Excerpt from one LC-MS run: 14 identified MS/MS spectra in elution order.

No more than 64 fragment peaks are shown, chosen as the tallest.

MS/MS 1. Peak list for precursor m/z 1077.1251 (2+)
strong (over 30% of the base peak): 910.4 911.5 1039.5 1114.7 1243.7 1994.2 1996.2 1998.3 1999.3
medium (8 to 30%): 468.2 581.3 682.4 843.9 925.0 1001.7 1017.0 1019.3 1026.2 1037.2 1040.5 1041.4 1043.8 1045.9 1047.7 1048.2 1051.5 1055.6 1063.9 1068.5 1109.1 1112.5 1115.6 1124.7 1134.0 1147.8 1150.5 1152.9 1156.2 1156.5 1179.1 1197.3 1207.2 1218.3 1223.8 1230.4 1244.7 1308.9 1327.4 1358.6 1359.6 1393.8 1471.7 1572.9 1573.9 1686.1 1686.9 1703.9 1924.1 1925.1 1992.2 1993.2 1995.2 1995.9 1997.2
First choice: [TMTpro]-YITLDEAC[Carbamidomethyl]K[TMTpro]K[TMTpro] - high, 99%
PTMs: a TMTpro tag on the N-terminus, carbamidomethylation on C8, a TMTpro tag on K9 and a TMTpro tag on K10 | Chemical formula: C78[13C]21H164N16[15N]6O27S | Calculated mass: 2152.2384 Da
What each peak is:
ion	m/z
y5	1243.7
b5	910.4
b6	1039.5
b5 isotope	911.5
y4	1114.7
y6	1358.6
y8	1572.9
y5 isotope	1244.7
b6 isotope	1040.5
b2	581.3
y8 isotope	1573.9
y6 isotope	1359.6
y7	1471.7
y4 isotope	1115.6
b1	468.2
b3	682.4

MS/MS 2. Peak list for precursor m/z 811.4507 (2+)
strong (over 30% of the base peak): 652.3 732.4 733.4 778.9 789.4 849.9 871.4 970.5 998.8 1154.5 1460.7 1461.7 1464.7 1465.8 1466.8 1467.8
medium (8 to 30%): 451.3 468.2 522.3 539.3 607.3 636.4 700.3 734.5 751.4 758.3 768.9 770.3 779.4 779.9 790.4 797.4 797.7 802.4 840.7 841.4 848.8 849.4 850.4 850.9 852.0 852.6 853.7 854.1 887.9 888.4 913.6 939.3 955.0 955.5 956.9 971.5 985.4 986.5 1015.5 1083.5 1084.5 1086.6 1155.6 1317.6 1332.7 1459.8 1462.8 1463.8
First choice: [TMTpro]-YALVTYATYPR - high, 99%
PTMs: a TMTpro tag on the N-terminus | Chemical formula: C71[13C]7H117N15[15N]2O20 | Calculated mass: 1620.8836 Da
What each peak is:
ion	m/z
y10	1154.5
b3	652.3
y8	970.5
y7	871.4
b1	468.2
p-H2O²⁺	802.4
b4	751.4
y9	1083.5
b2	539.3
y10 isotope	1155.6
b9-H2O	1332.7
b5	852.6
y6	770.3
b7	1086.6
y9 isotope	1084.5
b6	1015.5
y5	607.3
y8 isotope	971.5

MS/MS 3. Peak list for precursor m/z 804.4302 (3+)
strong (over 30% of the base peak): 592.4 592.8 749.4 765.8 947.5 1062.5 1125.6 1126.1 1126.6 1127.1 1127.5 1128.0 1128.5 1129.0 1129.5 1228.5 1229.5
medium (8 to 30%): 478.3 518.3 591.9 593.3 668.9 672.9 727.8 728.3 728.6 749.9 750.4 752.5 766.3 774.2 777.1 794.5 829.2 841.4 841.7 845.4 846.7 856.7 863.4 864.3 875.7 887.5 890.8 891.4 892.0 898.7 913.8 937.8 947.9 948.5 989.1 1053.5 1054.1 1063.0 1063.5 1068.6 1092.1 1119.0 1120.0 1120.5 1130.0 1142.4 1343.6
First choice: [TMTpro]-K[TMTpro]AFLDC[Carbamidomethyl]C[Carbamidomethyl]NYITELR - high, 99%
PTMs: a TMTpro tag on the N-terminus, a TMTpro tag on K1, carbamidomethylation on C6 and carbamidomethylation on C7 | Chemical formula: C94[13C]14H173N23[15N]4O30S2 | Calculated mass: 2410.2634 Da
What each peak is:
ion	m/z
b5²⁺	592.4
y9	1228.5
b12²⁺	1062.5
y9 isotope	1229.5
b10²⁺	947.5
b13²⁺	1119.0
b3²⁺	478.3
b9²⁺	890.8
y6	794.5
y10	1343.6
b7²⁺	752.5
b11-H2O²⁺	989.1
y8 or b4	1068.6
y4	518.3

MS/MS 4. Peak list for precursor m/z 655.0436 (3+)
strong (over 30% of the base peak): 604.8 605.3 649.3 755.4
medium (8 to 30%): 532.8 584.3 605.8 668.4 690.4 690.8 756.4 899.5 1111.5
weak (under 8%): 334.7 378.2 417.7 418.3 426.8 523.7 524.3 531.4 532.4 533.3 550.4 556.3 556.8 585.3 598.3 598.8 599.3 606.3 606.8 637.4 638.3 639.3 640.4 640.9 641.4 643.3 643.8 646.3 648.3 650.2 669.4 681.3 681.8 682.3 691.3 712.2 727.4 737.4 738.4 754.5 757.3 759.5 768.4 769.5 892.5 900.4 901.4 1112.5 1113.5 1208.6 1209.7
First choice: [TMTpro]-LLHSPPDMLAPLAQR - high, 99%
PTMs: a TMTpro tag on the N-terminus | Chemical formula: C82[13C]7H148N22[15N]2O23S | Calculated mass: 1962.1045 Da
What each peak is:
ion	m/z
y11²⁺	604.8
p-H2O³⁺	649.3
b4	755.4
b4 isotope	756.4
y5	584.3
b3	668.4
b10²⁺	690.4
y8	899.5
b7²⁺	532.8
y10	1111.5
y8 isotope	900.4
b8²⁺	598.3
b7-H2O²⁺	523.7
b2	531.4
y7	768.4
y5 isotope	585.3
b1	418.3
b4-H2O	737.4
b3 isotope	669.4
y10 isotope	1112.5
b4²⁺	378.2
y12²⁺	648.3
y11	1208.6
a3	640.4
y7 isotope	769.5
y11 isotope	1209.7
y12-H2O²⁺	639.3
b2 isotope	532.4
y10²⁺	556.3
b4-H2O isotope	738.4

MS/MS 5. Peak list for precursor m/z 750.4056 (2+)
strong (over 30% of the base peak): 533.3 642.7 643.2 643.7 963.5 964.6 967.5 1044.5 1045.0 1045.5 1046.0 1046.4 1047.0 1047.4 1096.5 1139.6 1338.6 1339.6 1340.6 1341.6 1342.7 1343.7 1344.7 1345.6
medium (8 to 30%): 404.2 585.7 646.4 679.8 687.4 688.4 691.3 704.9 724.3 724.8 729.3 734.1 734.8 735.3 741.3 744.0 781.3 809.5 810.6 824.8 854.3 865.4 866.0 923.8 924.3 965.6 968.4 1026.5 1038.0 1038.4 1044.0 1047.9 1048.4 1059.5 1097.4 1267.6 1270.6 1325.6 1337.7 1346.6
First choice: [TMTpro]-VELYGC[Carbamidomethyl]LWR - fairly high, 90%
PTMs: a TMTpro tag on the N-terminus and carbamidomethylation on C6 | Chemical formula: C63[13C]7H107N15[15N]2O17S | Calculated mass: 1498.7927 Da
What each peak is:
ion	m/z
y8	1096.5
y7	967.5
b2	533.3
b7	1139.6
b4	809.5
y6	854.3
y8 isotope	1097.4
b1	404.2
b3	646.4
y5	691.3
b6	1026.5
p-H2O²⁺	741.3
b4 isotope	810.6
b8	1325.6
y7 isotope	968.4

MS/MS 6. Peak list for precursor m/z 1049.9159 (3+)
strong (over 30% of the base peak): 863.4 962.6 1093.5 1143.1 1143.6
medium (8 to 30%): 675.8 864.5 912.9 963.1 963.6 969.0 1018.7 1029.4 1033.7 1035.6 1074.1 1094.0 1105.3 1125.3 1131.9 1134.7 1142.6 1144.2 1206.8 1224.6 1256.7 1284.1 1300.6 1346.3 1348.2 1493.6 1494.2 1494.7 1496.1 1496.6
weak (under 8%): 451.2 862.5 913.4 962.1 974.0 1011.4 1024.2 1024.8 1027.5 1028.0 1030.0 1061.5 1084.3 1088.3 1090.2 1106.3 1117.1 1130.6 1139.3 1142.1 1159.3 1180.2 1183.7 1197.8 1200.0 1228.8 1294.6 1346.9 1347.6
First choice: [TMTpro]-K[TMTpro]LGQSLDC[Carbamidomethyl]NAEVYVVPWEK[TMTpro] - fairly high, 90%
PTMs: a TMTpro tag on the N-terminus, a TMTpro tag on K1, carbamidomethylation on C8 and a TMTpro tag on K19 | Chemical formula: C124[13C]21H230N28[15N]6O40S | Calculated mass: 3146.7256 Da
What each peak is:
ion	m/z
y4	863.4
b15²⁺	1143.1
y5	962.6
b14²⁺	1093.5
y4 isotope	864.5
y7	1224.6
b4	1035.6
b4-NH3	1018.7
b11²⁺	912.9
b7²⁺	675.8
y1	451.2
y6	1061.5

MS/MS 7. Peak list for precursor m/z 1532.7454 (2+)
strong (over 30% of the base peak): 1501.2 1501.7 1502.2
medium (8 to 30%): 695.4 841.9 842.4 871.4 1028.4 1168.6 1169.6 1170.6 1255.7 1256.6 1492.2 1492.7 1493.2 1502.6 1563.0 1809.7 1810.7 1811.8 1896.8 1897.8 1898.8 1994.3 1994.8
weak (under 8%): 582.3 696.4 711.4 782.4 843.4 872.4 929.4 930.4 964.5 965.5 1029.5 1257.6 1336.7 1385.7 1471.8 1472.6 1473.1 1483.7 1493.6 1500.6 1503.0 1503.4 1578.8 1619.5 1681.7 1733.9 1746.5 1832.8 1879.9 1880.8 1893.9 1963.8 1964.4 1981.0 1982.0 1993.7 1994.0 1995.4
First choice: [TMTpro]-NYLSM[Oxidation]VGSC[Carbamidomethyl]C[Carbamidomethyl]TSESPTVC[Carbamidomethyl]FLK[TMTpro] - high, 99%
PTMs: a TMTpro tag on the N-terminus, oxidation on M5, carbamidomethylation on C9, carbamidomethylation on C10, carbamidomethylation on C18 and a TMTpro tag on K21 | Chemical formula: C118[13C]14H212N28[15N]4O42S4 | Calculated mass: 3063.4671 Da
What each peak is:
ion	m/z
y7	1168.6
y7 isotope	1169.6
y8	1255.7
b10	1492.7
y4	871.4
y8 isotope	1256.6
b14	1896.8
b3	695.4
b6	1028.4
b13	1809.7
y3	711.4
b6 isotope	1029.5
y4 isotope	872.4
b4	782.4
b14-NH3 isotope	1880.8
b2	582.3
b14-NH3	1879.9
b3 isotope	696.4
b15	1994.0
b5	929.4
y10	1471.8

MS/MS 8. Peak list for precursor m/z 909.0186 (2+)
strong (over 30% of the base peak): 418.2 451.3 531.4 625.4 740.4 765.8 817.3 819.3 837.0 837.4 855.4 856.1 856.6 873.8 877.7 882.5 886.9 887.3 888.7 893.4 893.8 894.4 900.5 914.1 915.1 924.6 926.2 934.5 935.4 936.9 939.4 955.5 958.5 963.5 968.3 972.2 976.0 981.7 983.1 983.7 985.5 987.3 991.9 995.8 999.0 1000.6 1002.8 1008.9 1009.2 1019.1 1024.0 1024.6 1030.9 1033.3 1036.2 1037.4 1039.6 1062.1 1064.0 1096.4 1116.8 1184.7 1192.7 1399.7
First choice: [TMTpro]-LGVQDLFDSSK[TMTpro] - fairly high, 90%
PTMs: a TMTpro tag on the N-terminus and a TMTpro tag on K11 | Chemical formula: C69[13C]14H135N15[15N]4O25 | Calculated mass: 1816.0228 Da
What each peak is:
ion	m/z
b8	1192.7
y5	887.3
y3	625.4
b5	817.3
y6	1000.6
y1	451.3
y4	740.4
y10	1399.7
b1	418.2

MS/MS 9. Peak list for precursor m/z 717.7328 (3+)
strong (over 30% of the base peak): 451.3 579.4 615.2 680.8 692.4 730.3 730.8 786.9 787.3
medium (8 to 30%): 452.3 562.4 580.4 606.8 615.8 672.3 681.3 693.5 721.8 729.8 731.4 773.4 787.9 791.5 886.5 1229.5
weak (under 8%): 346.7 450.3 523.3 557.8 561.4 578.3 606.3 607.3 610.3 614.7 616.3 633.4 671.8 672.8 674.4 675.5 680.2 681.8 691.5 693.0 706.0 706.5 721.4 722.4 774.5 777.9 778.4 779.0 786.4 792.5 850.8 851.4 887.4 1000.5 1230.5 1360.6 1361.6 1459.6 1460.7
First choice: [TMTpro]-FASYINNDMVLQK[TMTpro] - high, 99%
PTMs: a TMTpro tag on the N-terminus and a TMTpro tag on K13 | Chemical formula: C85[13C]14H157N19[15N]4O27S | Calculated mass: 2150.1691 Da
What each peak is:
ion	m/z
b10²⁺	730.3
y2	579.4
y3	692.4
y1	451.3
b11²⁺	786.9
b8²⁺	615.2
b9²⁺	680.8
b5	886.5
y2 isotope	580.4
b9-H2O²⁺ or b9-NH3²⁺	672.3
y4	791.5
b4	773.4
y2-NH3	562.4
b8	1229.5
y3-NH3	675.5
b9	1360.6
b10	1459.6
b2	523.3
b8-H2O²⁺	606.3
b5 isotope	887.4
y2-H2O	561.4
y3-H2O	674.4
b7²⁺	557.8
b10 isotope	1460.7
b3	610.3
b9 isotope	1361.6
b6	1000.5
b8 isotope	1230.5
y4 isotope	792.5
y3²⁺	346.7
b11-H2O²⁺	777.9
y8²⁺	633.4
b10-H2O²⁺	721.4

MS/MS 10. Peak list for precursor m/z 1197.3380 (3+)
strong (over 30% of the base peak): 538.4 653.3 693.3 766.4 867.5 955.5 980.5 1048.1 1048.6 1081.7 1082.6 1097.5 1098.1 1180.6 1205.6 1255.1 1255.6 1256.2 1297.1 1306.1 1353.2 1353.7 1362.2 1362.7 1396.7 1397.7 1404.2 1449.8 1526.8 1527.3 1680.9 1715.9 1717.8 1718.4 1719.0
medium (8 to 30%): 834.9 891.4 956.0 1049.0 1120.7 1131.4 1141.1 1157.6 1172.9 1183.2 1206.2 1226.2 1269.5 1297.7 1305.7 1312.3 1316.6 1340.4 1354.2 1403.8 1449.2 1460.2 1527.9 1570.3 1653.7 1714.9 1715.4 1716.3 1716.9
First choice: [TMTpro]-LC[Carbamidomethyl]DLNK[TMTpro]TSQIQGQVSEVTLTLDSK[TMTpro] - high, 99%
PTMs: a TMTpro tag on the N-terminus, carbamidomethylation on C2, a TMTpro tag on K6 and a TMTpro tag on K24 | Chemical formula: C136[13C]21H268N34[15N]6O51S | Calculated mass: 3588.9854 Da
What each peak is:
ion	m/z
y7	1081.7
y5	867.5
y2	538.4
b17²⁺	1255.6
b22²⁺	1527.3
b14²⁺	1097.5
y10	1396.7
b11²⁺	955.5
y6	980.5
y13	1680.9
y7 isotope	1082.6
y21²⁺	1449.8
b3	693.3
y4	766.4
y8	1180.6
b13²⁺	1048.6
b19²⁺	1362.2
b18²⁺	1306.1
y10 isotope	1397.7
b16²⁺	1205.6
y3	653.3
b15²⁺	1141.1
b9²⁺	834.9
b20-H2O²⁺	1403.8
b23²⁺	1570.3

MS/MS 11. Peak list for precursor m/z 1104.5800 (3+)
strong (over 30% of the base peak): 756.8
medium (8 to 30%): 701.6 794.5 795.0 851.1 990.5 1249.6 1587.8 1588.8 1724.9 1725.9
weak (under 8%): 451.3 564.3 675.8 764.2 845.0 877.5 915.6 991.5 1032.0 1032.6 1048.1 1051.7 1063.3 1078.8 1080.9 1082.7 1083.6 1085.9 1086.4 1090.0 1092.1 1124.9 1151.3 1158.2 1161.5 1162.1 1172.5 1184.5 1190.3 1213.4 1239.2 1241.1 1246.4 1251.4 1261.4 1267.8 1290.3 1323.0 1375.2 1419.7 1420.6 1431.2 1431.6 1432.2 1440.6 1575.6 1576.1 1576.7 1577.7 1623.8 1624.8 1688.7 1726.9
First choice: [TMTpro]-ELGC[Carbamidomethyl]LLGSDTC[Carbamidomethyl]LTPAGSSC[Carbamidomethyl]ITLHIK[TMTpro] - high, 99%
PTMs: a TMTpro tag on the N-terminus, carbamidomethylation on C4, carbamidomethylation on C11, carbamidomethylation on C19 and a TMTpro tag on K25 | Chemical formula: C129[13C]14H241N33[15N]4O45S3 | Calculated mass: 3310.7221 Da
What each peak is:
ion	m/z
y12	1587.8
y12 isotope	1588.8
y12²⁺	794.5
b6	990.5
b13	1724.9
b9	1249.6
y3	701.6
b13 isotope	1725.9
b5	877.5
y1	451.3
y2	564.3
b6 isotope	991.5
y5	915.6
y13²⁺	845.0
y10	1419.7
b12 isotope	1624.8
y16²⁺	1032.0
b12	1623.8
y10 isotope	1420.6
b4	764.2
y19²⁺	1161.5

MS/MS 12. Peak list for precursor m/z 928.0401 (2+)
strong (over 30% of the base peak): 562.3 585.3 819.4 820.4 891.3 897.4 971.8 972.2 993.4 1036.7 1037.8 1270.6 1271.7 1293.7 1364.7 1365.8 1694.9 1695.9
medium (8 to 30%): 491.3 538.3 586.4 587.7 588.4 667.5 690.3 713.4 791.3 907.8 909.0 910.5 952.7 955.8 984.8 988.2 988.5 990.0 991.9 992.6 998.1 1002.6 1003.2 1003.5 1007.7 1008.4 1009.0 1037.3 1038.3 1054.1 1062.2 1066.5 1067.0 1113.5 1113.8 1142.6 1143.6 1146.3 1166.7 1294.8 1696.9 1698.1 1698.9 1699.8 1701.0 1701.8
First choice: [TMTpro]-WAQEPLLQPLSLR - high, 98%
PTMs: a TMTpro tag on the N-terminus | Chemical formula: C80[13C]7H140N20[15N]2O22 | Calculated mass: 1854.0688 Da
What each peak is:
ion	m/z
y9	1036.7
b4	819.4
y12	1364.7
y12 isotope	1365.8
b8	1270.6
y5	585.3
y11	1293.7
b2	562.3
b8 isotope	1271.7
b4 isotope	820.4
b1	491.3
y5 isotope	586.4
b7	1142.6
b3	690.3
y11 isotope	1294.8
y6	713.4

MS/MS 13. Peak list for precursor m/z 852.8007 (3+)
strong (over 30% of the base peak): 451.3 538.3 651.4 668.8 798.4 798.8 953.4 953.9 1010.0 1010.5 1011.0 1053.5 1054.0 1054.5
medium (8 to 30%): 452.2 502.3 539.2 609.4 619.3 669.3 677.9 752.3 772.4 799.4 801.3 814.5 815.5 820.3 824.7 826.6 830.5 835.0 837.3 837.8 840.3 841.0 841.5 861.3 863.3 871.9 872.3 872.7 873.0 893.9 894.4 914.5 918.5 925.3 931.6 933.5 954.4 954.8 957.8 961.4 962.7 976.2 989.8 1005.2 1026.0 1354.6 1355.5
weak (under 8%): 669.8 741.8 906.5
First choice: [TMTpro]-GIDASDYQTVQIFYLSK[TMTpro] - fairly high, 90%
PTMs: a TMTpro tag on the N-terminus and a TMTpro tag on K17 | Chemical formula: C105[13C]14H184N22[15N]4O35 | Calculated mass: 2555.3769 Da
What each peak is:
ion	m/z
y2	538.3
b14²⁺	953.4
b15²⁺	1010.5
b12²⁺	798.4
y1	451.3
b16²⁺	1054.0
b10-H2O²⁺	668.8
y3	651.4
b13²⁺	871.9
y4	814.5
y5	961.4
b10	1354.6
y1 isotope	452.2
y2 isotope	539.2
b10 isotope	1355.5
b10²⁺	677.9
y4 isotope	815.5
b9-H2O²⁺	619.3
b11²⁺	741.8

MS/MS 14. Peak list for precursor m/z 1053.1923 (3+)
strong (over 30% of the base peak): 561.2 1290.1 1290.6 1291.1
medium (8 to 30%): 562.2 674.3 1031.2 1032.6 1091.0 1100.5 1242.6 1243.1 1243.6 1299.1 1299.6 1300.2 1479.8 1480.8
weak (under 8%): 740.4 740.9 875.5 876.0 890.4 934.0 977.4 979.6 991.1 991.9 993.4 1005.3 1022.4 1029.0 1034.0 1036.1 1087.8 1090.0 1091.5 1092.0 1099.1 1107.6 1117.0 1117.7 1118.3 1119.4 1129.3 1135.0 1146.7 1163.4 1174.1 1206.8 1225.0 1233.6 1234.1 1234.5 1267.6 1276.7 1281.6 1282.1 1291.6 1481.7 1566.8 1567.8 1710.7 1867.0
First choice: [TMTpro]-LFGPTSSLC[Carbamidomethyl]LVSGSGVQWSDTLPEC[Carbamidomethyl]R - fairly high, 90%
PTMs: a TMTpro tag on the N-terminus, carbamidomethylation on C9 and carbamidomethylation on C25 | Chemical formula: C131[13C]7H218N34[15N]2O44S2 | Calculated mass: 3156.5545 Da
What each peak is:
ion	m/z
y4	561.2
b22-H2O²⁺	1290.1
b11	1479.8
b22²⁺	1299.6
y4 isotope	562.2
b21²⁺	1243.1
b18²⁺	1091.0
b11 isotope	1480.8
y5	674.3
y7	890.4
y8	977.4
y9	1163.4
b16²⁺	934.0
b8	1107.6
b12	1566.8
b15-H2O²⁺	875.5
b16	1867.0
y20-H2O²⁺	1117.0
b12 isotope	1567.8
b9	1267.6

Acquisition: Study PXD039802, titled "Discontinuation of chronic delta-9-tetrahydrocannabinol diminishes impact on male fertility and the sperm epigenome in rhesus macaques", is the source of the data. The biological material was derived from Macaca mulatta. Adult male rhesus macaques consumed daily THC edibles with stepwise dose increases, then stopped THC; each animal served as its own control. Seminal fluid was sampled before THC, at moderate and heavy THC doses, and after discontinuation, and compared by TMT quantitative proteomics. The sample: run type: fraction series; material: seminal fluid; mixed conditions: pre-THC, moderate THC, heavy THC and post-discontinuation samples plus pooled reference. Protein digestion was performed with trypsin. Which instrument? Orbitrap Fusion. MS2 resolution: low (0.5 m/z tolerance).